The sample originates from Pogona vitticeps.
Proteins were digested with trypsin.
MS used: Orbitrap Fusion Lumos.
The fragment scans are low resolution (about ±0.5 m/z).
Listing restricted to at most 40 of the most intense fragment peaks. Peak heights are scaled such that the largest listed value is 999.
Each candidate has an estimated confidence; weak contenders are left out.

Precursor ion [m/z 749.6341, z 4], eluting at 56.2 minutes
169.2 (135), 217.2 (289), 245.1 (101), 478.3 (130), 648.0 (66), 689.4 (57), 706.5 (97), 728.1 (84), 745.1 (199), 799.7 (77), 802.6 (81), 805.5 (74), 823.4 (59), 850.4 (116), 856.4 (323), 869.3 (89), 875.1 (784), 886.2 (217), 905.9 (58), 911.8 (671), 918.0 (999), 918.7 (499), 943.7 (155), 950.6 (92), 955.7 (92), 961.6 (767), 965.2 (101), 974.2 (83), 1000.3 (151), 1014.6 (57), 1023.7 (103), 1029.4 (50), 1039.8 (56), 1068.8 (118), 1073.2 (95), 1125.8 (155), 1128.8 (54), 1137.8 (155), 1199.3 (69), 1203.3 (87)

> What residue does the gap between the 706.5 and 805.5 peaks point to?
The gap comes to 99.0. The residue that fits is valine (V), residue mass 99.1.

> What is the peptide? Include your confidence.
IMEGPAFNHLDAPVVRVTGADVPMPYAK - confident

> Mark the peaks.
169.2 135 ?
217.2 289 a2
245.1 101 b2
478.3 130 y4
648.0 66 ?
689.4 57 y6-NH3
706.5 97 y6
728.1 84 ?
745.1 199 ?
799.7 77 ?
802.6 81 ?
805.5 74 y7
823.4 59 y23+++
850.4 116 y16++
856.4 323 ?
869.3 89 ?
875.1 784 ?
886.2 217 y17++
905.9 58 ?
911.8 671 ?
918.0 999 y26+++
918.7 499 ?
943.7 155 y18++
950.6 92 b27+++
955.7 92 ?
961.6 767 y27+++
965.2 101 ?
974.2 83 ?
1000.3 151 y19++
1014.6 57 ?
1023.7 103 ?
1029.4 50 ?
1039.8 56 ?
1068.8 118 y20++
1073.2 95 ?
1125.8 155 y21++
1128.8 54 ?
1137.8 155 ?
1199.3 69 y22++
1203.3 87 ?

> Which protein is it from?
Pyruvate dehydrogenase E1 component subunit beta (PDHB, A0A6J0TU79), residues 317 to 344.

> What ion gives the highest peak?
The peak at m/z 918.0 belongs to y26+++, i.e. the last 26 residues (EGPAFNHLDAPVVRVTGADVPMPYAK), charge 3+.

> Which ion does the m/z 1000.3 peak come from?
The identity of the m/z 1000.3 peak is y19++: the last 19 residues (LDAPVVRVTGADVPMPYAK), charge 2+.